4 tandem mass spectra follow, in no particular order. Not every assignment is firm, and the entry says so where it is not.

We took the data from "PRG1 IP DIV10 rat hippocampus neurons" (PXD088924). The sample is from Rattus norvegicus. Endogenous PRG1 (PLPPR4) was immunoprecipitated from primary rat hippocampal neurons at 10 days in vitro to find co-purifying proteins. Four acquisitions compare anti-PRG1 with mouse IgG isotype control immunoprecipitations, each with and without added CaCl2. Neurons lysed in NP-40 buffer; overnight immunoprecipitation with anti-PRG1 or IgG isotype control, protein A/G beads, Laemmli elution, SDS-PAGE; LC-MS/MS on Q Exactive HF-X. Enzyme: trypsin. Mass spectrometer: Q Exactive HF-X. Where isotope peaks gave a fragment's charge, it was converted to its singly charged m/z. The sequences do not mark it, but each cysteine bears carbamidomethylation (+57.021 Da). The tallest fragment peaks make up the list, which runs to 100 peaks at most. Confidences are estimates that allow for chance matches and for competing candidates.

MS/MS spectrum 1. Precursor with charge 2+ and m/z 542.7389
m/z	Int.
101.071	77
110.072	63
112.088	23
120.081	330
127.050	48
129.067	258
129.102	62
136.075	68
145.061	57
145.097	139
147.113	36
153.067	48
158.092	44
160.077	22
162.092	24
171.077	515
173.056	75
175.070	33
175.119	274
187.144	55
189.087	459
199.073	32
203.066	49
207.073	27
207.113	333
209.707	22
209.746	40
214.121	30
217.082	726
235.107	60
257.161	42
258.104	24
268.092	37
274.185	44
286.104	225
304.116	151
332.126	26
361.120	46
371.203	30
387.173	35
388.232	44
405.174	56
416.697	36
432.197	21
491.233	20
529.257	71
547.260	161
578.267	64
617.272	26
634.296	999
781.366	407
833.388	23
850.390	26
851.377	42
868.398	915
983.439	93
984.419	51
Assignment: no reliable match

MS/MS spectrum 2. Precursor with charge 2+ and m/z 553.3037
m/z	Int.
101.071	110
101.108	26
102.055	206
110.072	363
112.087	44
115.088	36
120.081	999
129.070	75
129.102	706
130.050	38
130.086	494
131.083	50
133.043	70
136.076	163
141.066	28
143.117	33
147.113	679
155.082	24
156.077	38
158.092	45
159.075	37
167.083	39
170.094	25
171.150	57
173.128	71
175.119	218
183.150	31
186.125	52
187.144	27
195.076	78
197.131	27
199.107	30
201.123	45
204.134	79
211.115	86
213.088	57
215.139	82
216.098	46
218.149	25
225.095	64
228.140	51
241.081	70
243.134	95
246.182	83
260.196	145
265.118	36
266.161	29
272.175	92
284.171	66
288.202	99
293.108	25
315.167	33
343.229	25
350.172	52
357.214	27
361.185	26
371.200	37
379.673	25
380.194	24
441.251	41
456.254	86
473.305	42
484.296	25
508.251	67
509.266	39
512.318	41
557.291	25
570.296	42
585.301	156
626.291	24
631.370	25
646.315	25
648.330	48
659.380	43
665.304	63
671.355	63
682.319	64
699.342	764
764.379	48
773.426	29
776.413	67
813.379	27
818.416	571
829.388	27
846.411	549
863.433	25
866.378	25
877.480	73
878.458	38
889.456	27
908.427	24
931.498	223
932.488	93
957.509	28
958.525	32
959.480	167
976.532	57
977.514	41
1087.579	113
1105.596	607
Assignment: ARVEENFLK - 0.80; else none of these - 0.20
Fragment matches:
F immonium: 120.081
b6: 699.342
y1-H2O: 129.102
y1: 147.113
precursor: 1105.596
a7: 818.416
b7: 846.411
y1-NH3: 130.086
a8: 931.498
E immonium: 102.055
b8: 959.480
b5: 585.301
y2: 260.196
b4: 456.254
b2-NH3: 211.115
b6-NH3: 682.319
b6++: 350.172
R-NH3 immonium: 112.087
y8-NH3++: 509.266
y7: 878.458
b7-NH3: 829.388
K immonium: 101.108

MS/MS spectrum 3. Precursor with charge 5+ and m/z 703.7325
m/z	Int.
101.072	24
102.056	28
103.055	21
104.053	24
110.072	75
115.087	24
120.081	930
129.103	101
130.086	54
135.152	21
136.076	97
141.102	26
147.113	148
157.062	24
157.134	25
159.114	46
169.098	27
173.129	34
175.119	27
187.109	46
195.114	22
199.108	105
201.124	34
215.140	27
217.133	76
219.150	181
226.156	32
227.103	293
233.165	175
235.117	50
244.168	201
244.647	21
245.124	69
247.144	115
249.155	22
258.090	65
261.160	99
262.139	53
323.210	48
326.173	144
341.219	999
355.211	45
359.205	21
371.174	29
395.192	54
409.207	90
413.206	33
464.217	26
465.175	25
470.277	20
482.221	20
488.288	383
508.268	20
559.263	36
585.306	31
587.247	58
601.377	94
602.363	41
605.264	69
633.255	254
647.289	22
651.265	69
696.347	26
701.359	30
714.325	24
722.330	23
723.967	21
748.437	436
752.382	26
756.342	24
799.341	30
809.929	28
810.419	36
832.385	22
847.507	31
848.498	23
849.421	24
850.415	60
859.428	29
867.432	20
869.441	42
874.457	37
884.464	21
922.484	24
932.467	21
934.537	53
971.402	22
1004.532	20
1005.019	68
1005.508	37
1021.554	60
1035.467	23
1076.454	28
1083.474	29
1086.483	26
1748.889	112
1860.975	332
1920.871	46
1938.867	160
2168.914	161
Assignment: unknown

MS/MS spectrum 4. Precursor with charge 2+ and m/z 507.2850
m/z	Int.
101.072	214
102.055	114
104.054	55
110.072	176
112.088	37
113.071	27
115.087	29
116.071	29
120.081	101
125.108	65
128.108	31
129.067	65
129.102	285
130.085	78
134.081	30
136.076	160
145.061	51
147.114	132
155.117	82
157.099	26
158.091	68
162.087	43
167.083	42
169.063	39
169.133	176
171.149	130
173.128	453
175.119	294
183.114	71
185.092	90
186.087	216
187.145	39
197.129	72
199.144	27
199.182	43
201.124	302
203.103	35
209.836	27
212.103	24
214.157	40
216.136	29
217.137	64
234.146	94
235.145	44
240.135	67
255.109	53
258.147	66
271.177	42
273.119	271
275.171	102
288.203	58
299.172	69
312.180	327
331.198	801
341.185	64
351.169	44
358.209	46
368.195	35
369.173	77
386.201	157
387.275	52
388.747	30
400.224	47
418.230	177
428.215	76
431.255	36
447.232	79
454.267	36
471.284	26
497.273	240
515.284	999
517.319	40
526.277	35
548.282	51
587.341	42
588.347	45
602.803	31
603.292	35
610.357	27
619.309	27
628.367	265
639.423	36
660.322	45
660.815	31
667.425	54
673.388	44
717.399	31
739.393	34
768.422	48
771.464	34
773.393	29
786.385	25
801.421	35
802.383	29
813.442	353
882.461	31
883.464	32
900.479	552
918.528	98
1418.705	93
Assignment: LAGSALPEQK - 0.55; else none of these - 0.45
Fragment matches:
y9: 900.479
y1-H2O: 129.102
Q immonium: 101.072
y3-H2O: 386.201
y1: 147.114
E immonium: 102.055
y2: 275.171
y1-NH3: 130.085
y2-NH3: 258.147
b5: 400.224
a3: 214.157
b8: 739.393
y9-NH3: 883.464
y9-H2O: 882.461
b7: 610.357